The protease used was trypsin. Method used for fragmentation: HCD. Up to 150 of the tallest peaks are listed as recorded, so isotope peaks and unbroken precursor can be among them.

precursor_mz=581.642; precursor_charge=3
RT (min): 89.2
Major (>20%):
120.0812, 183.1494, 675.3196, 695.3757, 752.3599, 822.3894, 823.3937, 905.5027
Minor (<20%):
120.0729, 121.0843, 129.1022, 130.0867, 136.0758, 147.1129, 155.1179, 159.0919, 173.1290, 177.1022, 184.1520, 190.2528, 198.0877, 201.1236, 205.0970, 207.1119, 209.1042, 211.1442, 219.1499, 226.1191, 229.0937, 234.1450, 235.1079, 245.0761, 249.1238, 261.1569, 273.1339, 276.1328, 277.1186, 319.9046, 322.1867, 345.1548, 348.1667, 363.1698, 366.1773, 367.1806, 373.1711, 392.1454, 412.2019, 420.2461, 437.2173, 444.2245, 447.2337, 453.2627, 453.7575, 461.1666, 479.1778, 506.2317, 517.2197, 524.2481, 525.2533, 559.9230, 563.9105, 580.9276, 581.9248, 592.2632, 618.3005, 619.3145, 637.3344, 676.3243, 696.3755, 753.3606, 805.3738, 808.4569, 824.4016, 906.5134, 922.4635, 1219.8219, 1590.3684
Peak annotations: imm F (120.0812) | imm F M+1 (121.0843) | y1-H2O (129.1022) | y1-NH3 (130.0867) | y1 (147.1129) | a2 (173.1290) | b2 (201.1236) | y2 (234.1450) | int FQS-H2O (345.1548) | int FQS (363.1698) | int FED (392.1454) | y4 (420.2461) | y8²⁺ (453.2627) | int SFED (479.1778) | b5 (592.2632) | y6 (695.3757) | y6 M+1 (696.3755) | y7 (808.4569) | y8 (905.5027) | y8 M+1 (906.5134)
Best hit: LSFEDFVPIFQSVSK
Certainty: 99%
Theoretical neutral mass: 1741.8927 Da
Matched intensity: 33%
Backbone bonds with an ion: 8 of 14
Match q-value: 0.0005
Another precursor seems to contribute: DLHASLDAVFGGNWNK, charge 3, m/z 581.95; its peaks: y2 (261.1569) | b3 (366.1773) | b4 (437.2173) | y3 (447.2337) | b5 (524.2481) | y5 (618.3005) | b6 (637.3344) | y6 (675.3196) | b7 (752.3599) | y7 (822.3894) | b8 (823.3937) | b9 (922.4635)